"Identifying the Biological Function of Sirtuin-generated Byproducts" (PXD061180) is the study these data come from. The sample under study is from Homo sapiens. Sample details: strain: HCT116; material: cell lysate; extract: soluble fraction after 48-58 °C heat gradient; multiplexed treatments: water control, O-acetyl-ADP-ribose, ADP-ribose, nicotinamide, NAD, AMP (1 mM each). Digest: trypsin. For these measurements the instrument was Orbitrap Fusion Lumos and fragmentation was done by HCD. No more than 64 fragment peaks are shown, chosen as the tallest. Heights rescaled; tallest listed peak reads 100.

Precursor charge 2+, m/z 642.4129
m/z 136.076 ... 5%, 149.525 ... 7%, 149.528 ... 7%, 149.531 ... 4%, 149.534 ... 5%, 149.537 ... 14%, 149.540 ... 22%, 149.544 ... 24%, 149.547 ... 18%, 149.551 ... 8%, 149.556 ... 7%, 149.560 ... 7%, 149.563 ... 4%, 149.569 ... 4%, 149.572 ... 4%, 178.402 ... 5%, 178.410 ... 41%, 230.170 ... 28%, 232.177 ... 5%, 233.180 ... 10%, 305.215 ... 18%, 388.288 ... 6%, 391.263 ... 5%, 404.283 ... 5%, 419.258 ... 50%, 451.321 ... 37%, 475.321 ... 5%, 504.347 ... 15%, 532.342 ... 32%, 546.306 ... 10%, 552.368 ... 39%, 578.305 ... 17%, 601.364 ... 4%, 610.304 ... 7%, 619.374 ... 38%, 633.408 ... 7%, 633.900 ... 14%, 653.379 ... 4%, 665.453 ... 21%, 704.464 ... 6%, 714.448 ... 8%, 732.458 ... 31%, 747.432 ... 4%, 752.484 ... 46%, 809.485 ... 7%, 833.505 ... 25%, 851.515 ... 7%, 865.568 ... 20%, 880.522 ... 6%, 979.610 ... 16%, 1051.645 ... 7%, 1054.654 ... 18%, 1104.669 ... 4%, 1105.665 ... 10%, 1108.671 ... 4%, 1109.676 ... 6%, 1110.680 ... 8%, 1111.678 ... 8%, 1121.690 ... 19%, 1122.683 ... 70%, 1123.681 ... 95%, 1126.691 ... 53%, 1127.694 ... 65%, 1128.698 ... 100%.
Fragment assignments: {"y1": 451.32, "y2": 552.37, "y3": 665.45, "y4": 752.48, "b2": 475.32, "b3": 532.34, "b4": 619.37, "b5": 732.46, "b6": 833.51, "b4-H2O": 601.36, "b5-H2O": 714.45, "a3": 504.35, "a5": 704.46, "prec-H2O++": 633.41, "prec-NH3++": 633.90, "intact tag": 305.22}
Matches:
- [+304.2071]-IGGSLTK[+304.2071], 0.95
Modifications: a TMTpro tag on the N-terminus and a TMTpro tag on K7; Formula: C45[13C]14H104N10[15N]4O16; Explained intensity: 29%; Bonds covered: 5 of 6; Species: Homo sapiens; Observed mass: 1282.811 Da; Termini: one end was not made by the enzyme; Order not fixed by the main ion series: I1-G2